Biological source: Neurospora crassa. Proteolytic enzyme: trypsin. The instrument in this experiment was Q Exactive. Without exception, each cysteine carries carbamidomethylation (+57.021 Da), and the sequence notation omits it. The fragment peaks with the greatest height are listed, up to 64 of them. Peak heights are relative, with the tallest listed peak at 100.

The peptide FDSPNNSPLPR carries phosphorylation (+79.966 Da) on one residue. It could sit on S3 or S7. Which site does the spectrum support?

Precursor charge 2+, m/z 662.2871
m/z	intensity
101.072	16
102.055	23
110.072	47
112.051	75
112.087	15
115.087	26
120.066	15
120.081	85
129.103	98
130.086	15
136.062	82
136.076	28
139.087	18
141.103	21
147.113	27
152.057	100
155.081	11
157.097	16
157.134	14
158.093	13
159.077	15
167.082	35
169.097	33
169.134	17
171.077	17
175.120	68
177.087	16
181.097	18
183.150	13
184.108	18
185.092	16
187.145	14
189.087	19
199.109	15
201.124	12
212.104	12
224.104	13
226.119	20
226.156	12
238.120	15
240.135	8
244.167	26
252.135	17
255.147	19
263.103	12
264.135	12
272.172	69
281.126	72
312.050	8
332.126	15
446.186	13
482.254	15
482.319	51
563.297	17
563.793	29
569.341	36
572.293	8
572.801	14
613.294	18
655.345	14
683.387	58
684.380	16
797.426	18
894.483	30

The modification is located at S3, i.e. FDS[Phospho]PNNSPLPR. Fits S3, not S7: y5 at 569.341, y6 at 683.387 and y8 at 894.483.

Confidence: 99%
Fragment annotation: 112.087: immonium R-NH3 | 120.081: immonium F | 158.093: y1-NH3 | 175.120: y1 | 255.147: y2-NH3 | 263.103: b2 | 272.172: y2 | 332.126: b3-H3PO4 | 482.254: y9-H3PO4++ | 569.341: y5 | 683.387: y6 | 797.426: y7 | 894.483: y8